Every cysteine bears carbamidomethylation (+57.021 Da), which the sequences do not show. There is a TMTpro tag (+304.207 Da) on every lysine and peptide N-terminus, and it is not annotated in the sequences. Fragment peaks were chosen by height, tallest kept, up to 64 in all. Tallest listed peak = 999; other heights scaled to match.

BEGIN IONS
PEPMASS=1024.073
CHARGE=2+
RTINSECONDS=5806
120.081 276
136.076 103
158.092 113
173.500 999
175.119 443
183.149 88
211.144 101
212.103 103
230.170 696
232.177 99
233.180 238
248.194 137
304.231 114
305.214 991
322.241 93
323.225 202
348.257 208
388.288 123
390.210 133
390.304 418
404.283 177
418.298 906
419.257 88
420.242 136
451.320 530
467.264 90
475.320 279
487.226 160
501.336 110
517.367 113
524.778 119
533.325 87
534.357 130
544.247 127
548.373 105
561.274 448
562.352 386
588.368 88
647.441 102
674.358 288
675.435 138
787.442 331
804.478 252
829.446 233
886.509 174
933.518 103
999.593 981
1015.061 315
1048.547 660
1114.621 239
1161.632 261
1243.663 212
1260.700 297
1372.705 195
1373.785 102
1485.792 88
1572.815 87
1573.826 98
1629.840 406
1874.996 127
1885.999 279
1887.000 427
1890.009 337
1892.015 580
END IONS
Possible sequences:
1) LGSLEEDLVLIGNTGGR - near certain
Modifications: only the fixed ones; Theoretical neutral mass: 2046.1282 Da; Bonds covered: 13 of 16; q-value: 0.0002; From protein: Teneurin transmembrane protein 1 (Tenm1, A0ABK0LR19); Taxon: Rattus norvegicus; Residues the ladder does not order: G12-N13, T14-G16
Identified fragments:
y1-NH3+: 158.09
y1+: 175.12
intact tag: 305.21
y4+: 390.21
a1+: 390.30
b1+: 418.30
b2+: 475.32
y5-NH3+: 487.23
a3+: 534.36
y6-NH3+: 544.25
y6+: 561.27
b3+: 562.35
a4+: 647.44
y7+: 674.36
b4+: 675.44
y8+: 787.44
b5+: 804.48
y9+: 886.51
b6+: 933.52
y10+: 999.59
precursor-H2O++: 1015.06
b7+: 1048.55
y11+: 1114.62
b8+: 1161.63
y12+: 1243.66
b9+: 1260.70
y13+: 1372.71
b10+: 1373.79
y14+: 1485.79
y15+: 1572.82
y15+ 13C: 1573.83
y16+: 1629.84

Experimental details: Species of origin: Rattus norvegicus. Conditions of this sample: material: whole brain. Proteins were subjected to digestion with trypsin. Acquired on Orbitrap Fusion with HCD.